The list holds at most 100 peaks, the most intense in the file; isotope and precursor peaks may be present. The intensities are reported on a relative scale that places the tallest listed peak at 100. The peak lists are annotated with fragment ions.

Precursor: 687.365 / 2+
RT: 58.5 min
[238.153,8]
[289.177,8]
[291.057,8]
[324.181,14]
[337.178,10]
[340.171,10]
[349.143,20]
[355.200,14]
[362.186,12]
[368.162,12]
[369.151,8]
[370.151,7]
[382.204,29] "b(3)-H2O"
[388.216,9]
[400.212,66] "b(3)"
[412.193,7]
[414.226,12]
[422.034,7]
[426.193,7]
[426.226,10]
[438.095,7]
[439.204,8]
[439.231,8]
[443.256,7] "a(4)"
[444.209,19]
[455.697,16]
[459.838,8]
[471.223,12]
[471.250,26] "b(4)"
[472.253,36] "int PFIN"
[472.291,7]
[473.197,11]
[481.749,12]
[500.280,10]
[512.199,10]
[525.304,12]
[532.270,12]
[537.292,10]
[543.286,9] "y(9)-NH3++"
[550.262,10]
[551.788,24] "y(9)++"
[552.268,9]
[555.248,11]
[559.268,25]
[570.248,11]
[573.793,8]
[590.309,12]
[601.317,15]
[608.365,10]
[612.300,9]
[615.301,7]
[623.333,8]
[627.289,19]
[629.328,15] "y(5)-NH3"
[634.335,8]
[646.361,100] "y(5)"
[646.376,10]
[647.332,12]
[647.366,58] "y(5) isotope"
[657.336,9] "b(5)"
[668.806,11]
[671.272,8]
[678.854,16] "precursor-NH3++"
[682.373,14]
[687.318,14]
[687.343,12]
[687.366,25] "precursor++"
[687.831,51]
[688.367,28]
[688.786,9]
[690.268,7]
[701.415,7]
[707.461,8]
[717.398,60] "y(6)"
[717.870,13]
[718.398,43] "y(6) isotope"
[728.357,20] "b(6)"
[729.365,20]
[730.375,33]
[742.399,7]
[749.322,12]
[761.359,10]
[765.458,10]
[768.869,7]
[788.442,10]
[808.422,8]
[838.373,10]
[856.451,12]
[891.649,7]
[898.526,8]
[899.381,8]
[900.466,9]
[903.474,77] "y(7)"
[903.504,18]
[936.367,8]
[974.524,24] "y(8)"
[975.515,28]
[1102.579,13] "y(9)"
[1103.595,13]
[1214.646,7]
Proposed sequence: [Carbamidomethyl]-LTQAWAPFINR
P(correct): 0.70

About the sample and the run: Proteins were digested with trypsin.